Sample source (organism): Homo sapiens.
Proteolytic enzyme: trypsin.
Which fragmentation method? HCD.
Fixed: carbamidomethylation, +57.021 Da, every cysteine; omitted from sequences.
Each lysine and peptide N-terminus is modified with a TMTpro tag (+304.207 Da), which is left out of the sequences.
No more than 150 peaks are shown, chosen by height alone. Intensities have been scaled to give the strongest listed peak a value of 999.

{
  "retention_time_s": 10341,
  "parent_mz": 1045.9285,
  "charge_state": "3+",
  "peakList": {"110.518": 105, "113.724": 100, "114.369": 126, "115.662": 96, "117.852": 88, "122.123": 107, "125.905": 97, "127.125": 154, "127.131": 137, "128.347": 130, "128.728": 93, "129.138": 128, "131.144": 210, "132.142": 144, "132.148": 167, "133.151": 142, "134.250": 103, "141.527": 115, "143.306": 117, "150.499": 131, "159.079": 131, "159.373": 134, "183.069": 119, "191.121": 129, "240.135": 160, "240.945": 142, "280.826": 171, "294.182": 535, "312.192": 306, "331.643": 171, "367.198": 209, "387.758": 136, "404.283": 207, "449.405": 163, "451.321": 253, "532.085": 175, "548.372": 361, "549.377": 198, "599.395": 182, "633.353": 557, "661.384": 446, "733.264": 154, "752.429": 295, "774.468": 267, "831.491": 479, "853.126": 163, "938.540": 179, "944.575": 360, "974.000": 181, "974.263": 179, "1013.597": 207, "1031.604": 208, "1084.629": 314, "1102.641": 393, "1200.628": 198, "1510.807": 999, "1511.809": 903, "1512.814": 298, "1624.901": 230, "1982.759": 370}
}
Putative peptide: VQELGLSAPLTVLPTITCGHTIEILR, highly likely
Modified residues: only the fixed ones
Chemical formula: C134[13C]7H240N34[15N]2O41S
Explained intensity: 52%
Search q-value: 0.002
Species: Homo sapiens
Residues whose order the peaks leave open: Q2-E3, P9-L13, P14-C18, G19-R26
Peak annotations: y13 (1510.81) | y13 M+1 (1511.81) | internal-PLT-H2O (294.18) | b5 (831.49) | b3 (661.38) | b8 (1102.64) | b6 (944.58) | b8-H2O (1084.63) | internal-PLT (312.19) | y13 M+2 (1512.81) | b4 (774.47) | reporter ion (131.14) | b7 (1031.60) | b1 (404.28) | b7-H2O (1013.60) | y8 (938.54) | reporter ion (132.15) | reporter ion (127.13) | reporter ion (132.14) | reporter ion (133.15) | reporter ion (127.13) | reporter ion (129.14)